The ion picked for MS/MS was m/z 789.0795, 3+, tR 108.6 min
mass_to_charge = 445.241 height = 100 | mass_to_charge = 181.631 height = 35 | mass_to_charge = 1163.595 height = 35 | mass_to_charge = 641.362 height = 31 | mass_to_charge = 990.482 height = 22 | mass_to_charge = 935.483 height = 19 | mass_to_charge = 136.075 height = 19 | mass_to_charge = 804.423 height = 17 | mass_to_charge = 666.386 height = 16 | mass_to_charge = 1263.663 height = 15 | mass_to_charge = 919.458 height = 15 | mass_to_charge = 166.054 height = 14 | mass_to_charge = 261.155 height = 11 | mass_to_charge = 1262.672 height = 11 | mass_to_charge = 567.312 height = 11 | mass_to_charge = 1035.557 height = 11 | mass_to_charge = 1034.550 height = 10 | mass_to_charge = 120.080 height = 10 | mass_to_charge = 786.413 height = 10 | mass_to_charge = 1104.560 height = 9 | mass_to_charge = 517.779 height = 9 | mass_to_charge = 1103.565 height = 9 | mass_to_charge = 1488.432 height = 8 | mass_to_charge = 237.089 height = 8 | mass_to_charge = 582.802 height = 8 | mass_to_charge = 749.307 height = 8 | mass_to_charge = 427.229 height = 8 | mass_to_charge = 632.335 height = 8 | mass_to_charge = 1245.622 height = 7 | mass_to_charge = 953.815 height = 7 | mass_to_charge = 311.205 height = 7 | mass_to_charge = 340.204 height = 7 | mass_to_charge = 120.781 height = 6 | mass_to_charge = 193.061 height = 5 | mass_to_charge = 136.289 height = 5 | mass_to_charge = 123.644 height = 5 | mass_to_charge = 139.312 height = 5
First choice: APAVLDVGPDVEVLADYPVPSNK, probability 99%
Modifications: none; Chemical formula: C107H169N25O35; Calculated monoisotopic mass: 2364.2213 Da; Error: -2.0 ppm; Explained intensity: 67%; Bond coverage: 12 of 22; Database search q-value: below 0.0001; Organism: Arabidopsis thaliana; Precursor neutral mass: 2364.217 Da; Stretches of unproven order: A1-D6, G8-D10, P18-V19, P20-S21, N22-K23
What each peak is:
mass_to_charge = 445.241 height = 100 ion = y(4) | mass_to_charge = 181.631 height = 35 ion = n/a | mass_to_charge = 1163.595 height = 35 ion = b(12) | mass_to_charge = 641.362 height = 31 ion = y(6) | mass_to_charge = 990.482 height = 22 ion = y(9) | mass_to_charge = 935.483 height = 19 ion = b(10) | mass_to_charge = 136.075 height = 19 ion = Imm-Y | mass_to_charge = 804.423 height = 17 ion = y(7) | mass_to_charge = 666.386 height = 16 ion = b(7) | mass_to_charge = 1263.663 height = 15 ion = n/a | mass_to_charge = 919.458 height = 15 ion = y(8) | mass_to_charge = 166.054 height = 14 ion = n/a | mass_to_charge = 261.155 height = 11 ion = y(2) | mass_to_charge = 1262.672 height = 11 ion = b(13) | mass_to_charge = 567.312 height = 11 ion = b(6) | mass_to_charge = 1035.557 height = 11 ion = b(11) M+1 | mass_to_charge = 1034.550 height = 10 ion = b(11) | mass_to_charge = 120.080 height = 10 ion = n/a | mass_to_charge = 786.413 height = 10 ion = y(7)-H2O | mass_to_charge = 1104.560 height = 9 ion = y(10) M+1 | mass_to_charge = 517.779 height = 9 ion = n/a | mass_to_charge = 1103.565 height = 9 ion = y(10) | mass_to_charge = 1488.432 height = 8 ion = n/a | mass_to_charge = 237.089 height = 8 ion = n/a | mass_to_charge = 582.802 height = 8 ion = n/a | mass_to_charge = 749.307 height = 8 ion = n/a | mass_to_charge = 427.229 height = 8 ion = y(4)-H2O | mass_to_charge = 632.335 height = 8 ion = n/a | mass_to_charge = 1245.622 height = 7 ion = n/a | mass_to_charge = 953.815 height = 7 ion = n/a | mass_to_charge = 311.205 height = 7 ion = n/a | mass_to_charge = 340.204 height = 7 ion = n/a | mass_to_charge = 120.781 height = 6 ion = n/a | mass_to_charge = 193.061 height = 5 ion = n/a | mass_to_charge = 136.289 height = 5 ion = n/a | mass_to_charge = 123.644 height = 5 ion = n/a | mass_to_charge = 139.312 height = 5 ion = n/a

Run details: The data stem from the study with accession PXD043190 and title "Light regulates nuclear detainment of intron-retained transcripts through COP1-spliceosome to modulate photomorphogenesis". The sample is from Arabidopsis thaliana. The sample: genotype: DCS1 overexpression (YFP tag); treatment: immunoprecipitation bait DCS1 (YFP tag). Proteins were subjected to digestion with trypsin. Fragmentation was carried out by HCD, with Orbitrap Fusion as the instrument.